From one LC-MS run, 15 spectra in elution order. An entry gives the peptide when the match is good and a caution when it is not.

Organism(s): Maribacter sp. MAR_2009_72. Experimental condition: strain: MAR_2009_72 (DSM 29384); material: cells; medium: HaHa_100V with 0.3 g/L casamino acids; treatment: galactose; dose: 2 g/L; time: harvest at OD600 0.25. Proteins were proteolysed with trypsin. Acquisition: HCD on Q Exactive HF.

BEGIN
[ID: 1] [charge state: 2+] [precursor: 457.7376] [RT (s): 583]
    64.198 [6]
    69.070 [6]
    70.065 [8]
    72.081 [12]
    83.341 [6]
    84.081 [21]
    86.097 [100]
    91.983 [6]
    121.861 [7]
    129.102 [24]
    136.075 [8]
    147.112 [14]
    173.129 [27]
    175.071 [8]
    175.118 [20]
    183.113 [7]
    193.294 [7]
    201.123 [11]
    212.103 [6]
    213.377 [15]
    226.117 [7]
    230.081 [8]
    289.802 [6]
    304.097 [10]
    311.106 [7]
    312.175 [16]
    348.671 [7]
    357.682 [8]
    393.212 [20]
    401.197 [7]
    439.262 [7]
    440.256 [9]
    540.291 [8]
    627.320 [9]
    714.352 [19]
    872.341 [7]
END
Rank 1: ISSSVEHR
Confidence in the match: strong, 95%
Chemical formula: C37H63N13O14; Cleavages seen: 6 of 7; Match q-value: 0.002; Neutral mass: 913.461 Da
Assignments:
y1: 175.118
y2: 312.175
y4: 540.291
y5: 627.320
y6: 714.352
y6^2: 357.682
y7^2: 401.197
b2: 201.123
y6-18^2: 348.671
b2-18: 183.113
a2: 173.129
SS internal: 175.071
V immonium: 72.081
L/I immonium: 86.097

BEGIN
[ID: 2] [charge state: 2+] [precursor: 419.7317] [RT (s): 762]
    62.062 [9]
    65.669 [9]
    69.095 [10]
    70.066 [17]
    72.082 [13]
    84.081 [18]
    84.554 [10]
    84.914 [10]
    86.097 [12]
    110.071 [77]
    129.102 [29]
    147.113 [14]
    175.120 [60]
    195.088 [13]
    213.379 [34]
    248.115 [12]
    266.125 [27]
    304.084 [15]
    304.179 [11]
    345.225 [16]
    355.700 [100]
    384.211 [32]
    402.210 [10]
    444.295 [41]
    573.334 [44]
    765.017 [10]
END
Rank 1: AGHEVGLR
Confidence in the match: strong, 95%
Chemical formula: C35H59N13O11; Cleavages seen: 6 of 7; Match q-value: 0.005; Neutral mass: 837.449 Da
Assignments:
y1: 175.120
y3: 345.225
y4: 444.295
y5: 573.334
y6^2: 355.700
y7^2: 384.211
b3: 266.125
b3-18: 248.115
GH internal: 195.088
V immonium: 72.082
L/I immonium: 86.097
H immonium: 110.071

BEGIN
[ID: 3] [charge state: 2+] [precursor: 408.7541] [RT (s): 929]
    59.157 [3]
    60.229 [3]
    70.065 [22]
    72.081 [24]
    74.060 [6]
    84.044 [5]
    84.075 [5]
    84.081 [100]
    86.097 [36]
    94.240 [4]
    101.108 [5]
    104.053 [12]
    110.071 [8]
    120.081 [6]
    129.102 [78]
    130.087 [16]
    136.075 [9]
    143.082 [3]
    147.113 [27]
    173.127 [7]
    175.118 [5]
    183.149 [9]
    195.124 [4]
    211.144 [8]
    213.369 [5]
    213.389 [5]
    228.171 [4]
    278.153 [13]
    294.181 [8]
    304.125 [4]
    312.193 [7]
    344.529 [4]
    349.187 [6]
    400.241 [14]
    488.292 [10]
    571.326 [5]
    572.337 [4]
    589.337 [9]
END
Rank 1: KVTPLMK
Confidence in the match: moderate, 70%
Neutral mass: 815.494 Da
Assignments:
y1: 147.113
y2: 278.153
y4: 488.292
y5: 589.337
b2: 228.171
y1-18: 129.102
y1-17: 130.087
y5-18: 571.326
b2-17: 211.144
b3-17: 312.193
a1: 101.108
precursor-17^2: 400.241
P immonium: 70.065
V immonium: 72.081
T immonium: 74.060
K-17 immonium: 84.081
L/I immonium: 86.097
M immonium: 104.053

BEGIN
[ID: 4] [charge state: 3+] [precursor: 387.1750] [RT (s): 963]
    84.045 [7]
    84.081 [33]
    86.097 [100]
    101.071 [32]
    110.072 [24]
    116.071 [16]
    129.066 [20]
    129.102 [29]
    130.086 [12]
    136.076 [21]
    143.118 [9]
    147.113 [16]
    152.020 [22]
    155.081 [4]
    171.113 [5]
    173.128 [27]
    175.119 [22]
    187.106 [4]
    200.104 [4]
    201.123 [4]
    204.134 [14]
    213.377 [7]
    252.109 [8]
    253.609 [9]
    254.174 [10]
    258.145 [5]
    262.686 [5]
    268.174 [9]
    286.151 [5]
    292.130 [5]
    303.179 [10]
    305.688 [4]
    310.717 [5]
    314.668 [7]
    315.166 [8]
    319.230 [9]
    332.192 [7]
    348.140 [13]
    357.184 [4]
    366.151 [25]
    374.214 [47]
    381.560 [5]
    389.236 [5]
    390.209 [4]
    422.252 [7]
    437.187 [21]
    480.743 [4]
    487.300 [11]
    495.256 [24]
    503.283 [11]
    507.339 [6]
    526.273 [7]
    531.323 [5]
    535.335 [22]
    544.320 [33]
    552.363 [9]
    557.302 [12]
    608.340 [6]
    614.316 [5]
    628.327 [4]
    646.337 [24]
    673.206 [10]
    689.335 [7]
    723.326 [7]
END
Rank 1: not identified
Neutral mass: 1158.503 Da

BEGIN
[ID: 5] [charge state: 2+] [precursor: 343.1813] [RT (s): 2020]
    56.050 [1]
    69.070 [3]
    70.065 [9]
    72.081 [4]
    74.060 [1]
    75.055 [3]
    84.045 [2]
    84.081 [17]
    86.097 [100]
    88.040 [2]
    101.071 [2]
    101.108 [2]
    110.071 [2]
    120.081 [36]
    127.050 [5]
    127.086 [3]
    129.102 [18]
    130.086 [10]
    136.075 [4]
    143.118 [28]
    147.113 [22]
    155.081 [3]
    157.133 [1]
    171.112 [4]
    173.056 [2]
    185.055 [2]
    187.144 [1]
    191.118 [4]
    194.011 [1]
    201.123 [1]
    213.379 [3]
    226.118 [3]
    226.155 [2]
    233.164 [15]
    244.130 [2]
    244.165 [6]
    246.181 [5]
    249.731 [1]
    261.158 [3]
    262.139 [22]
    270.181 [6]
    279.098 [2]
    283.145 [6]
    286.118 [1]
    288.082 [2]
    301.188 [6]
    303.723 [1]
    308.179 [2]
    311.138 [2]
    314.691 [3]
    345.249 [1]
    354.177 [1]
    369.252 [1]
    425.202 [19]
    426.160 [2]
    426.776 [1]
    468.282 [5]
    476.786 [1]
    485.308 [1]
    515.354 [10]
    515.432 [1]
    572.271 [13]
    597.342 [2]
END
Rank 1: unknown
Neutral mass: 684.348 Da

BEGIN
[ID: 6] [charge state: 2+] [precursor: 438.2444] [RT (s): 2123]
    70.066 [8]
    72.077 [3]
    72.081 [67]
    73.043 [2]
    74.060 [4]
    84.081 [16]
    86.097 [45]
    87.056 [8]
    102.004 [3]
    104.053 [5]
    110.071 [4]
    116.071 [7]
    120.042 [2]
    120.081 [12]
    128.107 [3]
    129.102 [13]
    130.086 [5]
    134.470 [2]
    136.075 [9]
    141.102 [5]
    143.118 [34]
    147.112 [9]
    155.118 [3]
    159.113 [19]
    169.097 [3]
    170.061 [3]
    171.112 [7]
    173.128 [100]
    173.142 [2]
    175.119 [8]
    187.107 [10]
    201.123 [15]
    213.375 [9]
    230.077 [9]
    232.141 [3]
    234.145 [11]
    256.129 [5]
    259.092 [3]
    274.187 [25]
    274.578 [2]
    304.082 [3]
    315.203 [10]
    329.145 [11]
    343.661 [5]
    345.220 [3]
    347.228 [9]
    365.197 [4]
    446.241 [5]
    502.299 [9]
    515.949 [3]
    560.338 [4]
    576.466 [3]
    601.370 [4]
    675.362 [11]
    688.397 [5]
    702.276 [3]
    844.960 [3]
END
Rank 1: SLDNVLSK
Confidence in the match: moderate, 75%
Neutral mass: 874.474 Da
Assignments:
y1: 147.112
y2: 234.145
y3: 347.228
y5: 560.338
y6: 675.362
b2: 201.123
y1-18: 129.102
y1-17: 130.086
a2: 173.128
DN internal: 230.077
DNV internal: 329.145
V immonium: 72.081
K-17 immonium: 84.081
L/I immonium: 86.097
N immonium: 87.056

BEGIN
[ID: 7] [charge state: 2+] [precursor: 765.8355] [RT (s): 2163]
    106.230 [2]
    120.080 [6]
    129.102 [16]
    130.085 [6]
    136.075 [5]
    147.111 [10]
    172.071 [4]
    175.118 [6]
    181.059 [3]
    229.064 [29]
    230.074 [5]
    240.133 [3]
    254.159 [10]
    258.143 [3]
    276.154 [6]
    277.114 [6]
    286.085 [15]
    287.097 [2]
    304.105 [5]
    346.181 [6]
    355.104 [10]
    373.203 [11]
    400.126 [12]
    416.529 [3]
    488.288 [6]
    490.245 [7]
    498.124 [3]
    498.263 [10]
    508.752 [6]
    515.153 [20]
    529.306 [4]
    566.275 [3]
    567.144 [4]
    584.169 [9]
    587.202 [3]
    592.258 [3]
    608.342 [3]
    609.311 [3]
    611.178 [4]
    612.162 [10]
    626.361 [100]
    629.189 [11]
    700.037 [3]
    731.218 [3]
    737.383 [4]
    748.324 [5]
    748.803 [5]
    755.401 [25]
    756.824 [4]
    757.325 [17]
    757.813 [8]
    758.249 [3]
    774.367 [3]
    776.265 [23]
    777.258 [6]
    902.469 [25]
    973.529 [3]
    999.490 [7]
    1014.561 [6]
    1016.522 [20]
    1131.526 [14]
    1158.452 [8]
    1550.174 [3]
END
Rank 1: no reliable match
Neutral mass: 1529.656 Da

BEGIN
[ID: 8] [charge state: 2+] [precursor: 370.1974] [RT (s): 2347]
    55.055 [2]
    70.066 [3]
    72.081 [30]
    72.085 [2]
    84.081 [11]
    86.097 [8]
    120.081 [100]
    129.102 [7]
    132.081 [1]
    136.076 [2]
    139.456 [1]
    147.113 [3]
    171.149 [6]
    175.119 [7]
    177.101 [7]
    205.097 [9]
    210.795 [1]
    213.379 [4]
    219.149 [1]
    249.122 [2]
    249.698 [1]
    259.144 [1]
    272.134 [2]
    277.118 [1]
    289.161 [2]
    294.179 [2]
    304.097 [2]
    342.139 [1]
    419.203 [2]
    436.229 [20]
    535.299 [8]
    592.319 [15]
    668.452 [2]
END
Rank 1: none found
Neutral mass: 738.380 Da

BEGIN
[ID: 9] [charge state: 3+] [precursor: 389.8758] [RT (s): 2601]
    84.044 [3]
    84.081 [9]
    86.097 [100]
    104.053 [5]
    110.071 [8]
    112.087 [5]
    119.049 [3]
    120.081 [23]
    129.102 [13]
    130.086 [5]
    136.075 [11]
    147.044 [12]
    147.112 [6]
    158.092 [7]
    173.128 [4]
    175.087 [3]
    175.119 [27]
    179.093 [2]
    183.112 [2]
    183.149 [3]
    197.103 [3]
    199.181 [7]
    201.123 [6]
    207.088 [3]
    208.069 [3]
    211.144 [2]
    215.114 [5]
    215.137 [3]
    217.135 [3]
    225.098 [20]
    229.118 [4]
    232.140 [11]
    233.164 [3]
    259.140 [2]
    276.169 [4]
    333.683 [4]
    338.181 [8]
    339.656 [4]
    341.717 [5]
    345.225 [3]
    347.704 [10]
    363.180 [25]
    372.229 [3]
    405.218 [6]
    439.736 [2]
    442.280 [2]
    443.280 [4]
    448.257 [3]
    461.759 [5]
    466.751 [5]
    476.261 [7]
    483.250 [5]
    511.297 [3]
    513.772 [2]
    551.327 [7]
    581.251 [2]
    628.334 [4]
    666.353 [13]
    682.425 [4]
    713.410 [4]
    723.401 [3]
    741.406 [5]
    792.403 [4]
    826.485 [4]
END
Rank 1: unidentified
Neutral mass: 1166.606 Da

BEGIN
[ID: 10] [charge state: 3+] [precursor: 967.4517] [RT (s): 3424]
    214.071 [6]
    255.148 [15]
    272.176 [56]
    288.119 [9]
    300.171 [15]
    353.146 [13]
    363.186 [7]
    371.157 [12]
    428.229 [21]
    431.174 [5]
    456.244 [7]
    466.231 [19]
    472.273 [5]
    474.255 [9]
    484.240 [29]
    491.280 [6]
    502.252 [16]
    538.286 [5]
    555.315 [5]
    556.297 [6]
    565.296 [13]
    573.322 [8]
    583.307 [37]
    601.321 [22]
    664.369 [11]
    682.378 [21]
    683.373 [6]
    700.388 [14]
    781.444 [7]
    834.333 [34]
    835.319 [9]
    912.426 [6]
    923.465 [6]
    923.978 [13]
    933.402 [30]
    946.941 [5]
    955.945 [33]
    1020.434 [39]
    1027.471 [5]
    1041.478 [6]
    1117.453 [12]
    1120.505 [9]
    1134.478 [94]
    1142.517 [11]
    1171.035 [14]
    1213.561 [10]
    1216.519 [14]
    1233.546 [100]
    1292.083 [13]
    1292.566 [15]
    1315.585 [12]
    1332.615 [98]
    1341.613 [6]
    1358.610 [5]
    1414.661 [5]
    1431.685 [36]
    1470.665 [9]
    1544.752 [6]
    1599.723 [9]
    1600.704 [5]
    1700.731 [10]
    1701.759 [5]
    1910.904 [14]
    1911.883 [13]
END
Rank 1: none found
Neutral mass: 2899.333 Da

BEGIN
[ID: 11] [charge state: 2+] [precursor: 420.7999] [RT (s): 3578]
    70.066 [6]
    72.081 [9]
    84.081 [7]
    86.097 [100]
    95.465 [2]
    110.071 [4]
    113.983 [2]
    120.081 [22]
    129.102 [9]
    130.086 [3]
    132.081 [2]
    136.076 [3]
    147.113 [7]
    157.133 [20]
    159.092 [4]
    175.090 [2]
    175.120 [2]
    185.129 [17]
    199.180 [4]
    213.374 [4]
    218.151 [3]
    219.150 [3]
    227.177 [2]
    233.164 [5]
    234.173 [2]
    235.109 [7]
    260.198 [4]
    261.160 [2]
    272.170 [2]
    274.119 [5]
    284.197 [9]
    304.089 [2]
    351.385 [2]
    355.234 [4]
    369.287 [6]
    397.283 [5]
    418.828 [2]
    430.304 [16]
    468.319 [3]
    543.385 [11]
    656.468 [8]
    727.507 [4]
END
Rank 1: LAIIGLLK
Confidence in the match: very strong, 98%
Chemical formula: C41H77N9O9; Cleavages seen: 7 of 7; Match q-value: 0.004; Neutral mass: 839.585 Da
Assignments:
y1: 147.113
y2: 260.198
y4: 430.304
y5: 543.385
y6: 656.468
y7: 727.507
b2: 185.129
b5: 468.319
y1-18: 129.102
y1-17: 130.086
a2: 157.133
II-28 internal: 199.180
II internal: 227.177
IIG internal: 284.197
AIIG internal: 355.234
IIGL internal: 397.283
K-17 immonium: 84.081
L/I immonium: 86.097

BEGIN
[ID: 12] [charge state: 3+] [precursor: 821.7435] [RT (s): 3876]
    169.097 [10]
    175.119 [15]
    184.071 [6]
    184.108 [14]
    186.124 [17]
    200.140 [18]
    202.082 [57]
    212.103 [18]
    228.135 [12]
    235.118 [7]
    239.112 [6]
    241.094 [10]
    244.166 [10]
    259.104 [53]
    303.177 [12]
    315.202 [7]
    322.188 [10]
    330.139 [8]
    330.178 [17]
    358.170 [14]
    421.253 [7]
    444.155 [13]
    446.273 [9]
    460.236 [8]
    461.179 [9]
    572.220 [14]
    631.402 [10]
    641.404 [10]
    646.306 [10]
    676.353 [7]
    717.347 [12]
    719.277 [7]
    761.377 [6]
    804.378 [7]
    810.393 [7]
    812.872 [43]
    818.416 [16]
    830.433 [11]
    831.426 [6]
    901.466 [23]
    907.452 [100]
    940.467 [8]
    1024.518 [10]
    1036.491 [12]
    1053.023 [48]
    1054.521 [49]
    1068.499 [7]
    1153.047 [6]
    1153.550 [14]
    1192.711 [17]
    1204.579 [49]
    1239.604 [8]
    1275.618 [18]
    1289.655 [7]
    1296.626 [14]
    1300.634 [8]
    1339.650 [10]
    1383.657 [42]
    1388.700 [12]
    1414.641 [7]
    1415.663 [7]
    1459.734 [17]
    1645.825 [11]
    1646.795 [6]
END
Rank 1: no peptide assigned
Neutral mass: 2462.209 Da

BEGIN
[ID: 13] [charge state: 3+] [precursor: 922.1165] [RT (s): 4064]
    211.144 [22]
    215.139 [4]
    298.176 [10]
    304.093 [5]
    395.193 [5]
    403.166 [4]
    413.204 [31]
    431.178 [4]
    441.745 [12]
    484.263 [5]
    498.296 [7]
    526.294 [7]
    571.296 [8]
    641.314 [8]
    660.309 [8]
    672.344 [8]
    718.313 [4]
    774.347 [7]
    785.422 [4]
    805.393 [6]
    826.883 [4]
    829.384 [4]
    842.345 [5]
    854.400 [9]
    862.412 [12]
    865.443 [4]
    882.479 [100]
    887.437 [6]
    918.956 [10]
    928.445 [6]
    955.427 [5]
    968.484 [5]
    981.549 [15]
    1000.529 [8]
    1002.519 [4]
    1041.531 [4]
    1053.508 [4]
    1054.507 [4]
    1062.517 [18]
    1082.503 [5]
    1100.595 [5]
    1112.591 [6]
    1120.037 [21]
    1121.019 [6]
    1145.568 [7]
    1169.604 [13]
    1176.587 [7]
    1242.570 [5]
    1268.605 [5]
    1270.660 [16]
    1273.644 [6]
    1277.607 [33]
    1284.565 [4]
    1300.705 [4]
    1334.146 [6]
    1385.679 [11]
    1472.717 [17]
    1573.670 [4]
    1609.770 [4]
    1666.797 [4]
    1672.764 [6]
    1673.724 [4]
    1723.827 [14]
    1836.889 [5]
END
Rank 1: SLPEVMMVLVPEAWEKNTEM[+15.9949]SEAK
Confidence in the match: weak, 55%
Neutral mass: 2763.328 Da
Assignments:
y9: 1053.508
y18^2: 1054.507
y19^2: 1120.037
b3: 298.176
b5: 526.294
b8: 887.437
b9: 1000.529
b17-18^2: 968.484
a5: 498.296

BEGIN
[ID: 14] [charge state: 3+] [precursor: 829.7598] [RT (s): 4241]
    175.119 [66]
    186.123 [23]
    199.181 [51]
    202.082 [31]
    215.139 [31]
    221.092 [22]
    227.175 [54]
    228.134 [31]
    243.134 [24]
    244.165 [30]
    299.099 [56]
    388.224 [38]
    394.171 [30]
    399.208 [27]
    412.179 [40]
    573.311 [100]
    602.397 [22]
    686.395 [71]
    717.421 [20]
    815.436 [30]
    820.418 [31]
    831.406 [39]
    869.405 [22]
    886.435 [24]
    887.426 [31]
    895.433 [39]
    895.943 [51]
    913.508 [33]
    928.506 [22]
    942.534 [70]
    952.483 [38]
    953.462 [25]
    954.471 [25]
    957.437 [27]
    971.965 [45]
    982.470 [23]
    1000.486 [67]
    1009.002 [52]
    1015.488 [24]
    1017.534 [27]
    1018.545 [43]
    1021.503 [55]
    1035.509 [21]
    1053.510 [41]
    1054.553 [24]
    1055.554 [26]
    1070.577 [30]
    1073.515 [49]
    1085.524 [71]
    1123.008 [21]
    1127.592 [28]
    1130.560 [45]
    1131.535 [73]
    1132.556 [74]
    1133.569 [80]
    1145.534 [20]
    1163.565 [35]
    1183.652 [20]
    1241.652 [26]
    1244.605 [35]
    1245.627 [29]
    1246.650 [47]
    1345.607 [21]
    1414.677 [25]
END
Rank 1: NQRPELFDM[+15.9949]LNGQIELGQNVR
Confidence in the match: strong, 90%
Chemical formula: C105H171N33O35S; Cleavages seen: 6 of 20; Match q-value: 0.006; Neutral mass: 2486.258 Da
Assignments:
y1: 175.119
y5: 573.311
y6: 686.395
y7: 815.436
b3: 399.208
b8: 1000.486
b8-18: 982.470

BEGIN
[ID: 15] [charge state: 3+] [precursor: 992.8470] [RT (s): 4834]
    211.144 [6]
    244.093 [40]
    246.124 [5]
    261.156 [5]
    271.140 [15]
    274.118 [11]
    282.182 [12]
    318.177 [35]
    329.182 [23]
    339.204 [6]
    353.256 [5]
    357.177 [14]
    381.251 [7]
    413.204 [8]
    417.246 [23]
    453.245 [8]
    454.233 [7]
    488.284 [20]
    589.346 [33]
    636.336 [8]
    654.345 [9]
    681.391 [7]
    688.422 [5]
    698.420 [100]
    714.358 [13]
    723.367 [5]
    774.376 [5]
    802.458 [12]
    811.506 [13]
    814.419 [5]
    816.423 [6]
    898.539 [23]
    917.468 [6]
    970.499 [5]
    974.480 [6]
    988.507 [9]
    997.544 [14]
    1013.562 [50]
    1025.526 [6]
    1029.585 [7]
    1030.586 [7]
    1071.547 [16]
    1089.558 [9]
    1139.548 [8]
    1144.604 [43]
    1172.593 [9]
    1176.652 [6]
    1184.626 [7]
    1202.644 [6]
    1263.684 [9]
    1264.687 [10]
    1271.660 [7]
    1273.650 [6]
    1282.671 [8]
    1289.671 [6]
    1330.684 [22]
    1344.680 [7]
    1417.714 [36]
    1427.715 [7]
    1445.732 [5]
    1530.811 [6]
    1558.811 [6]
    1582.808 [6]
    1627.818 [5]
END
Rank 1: no peptide assigned
Neutral mass: 2975.519 Da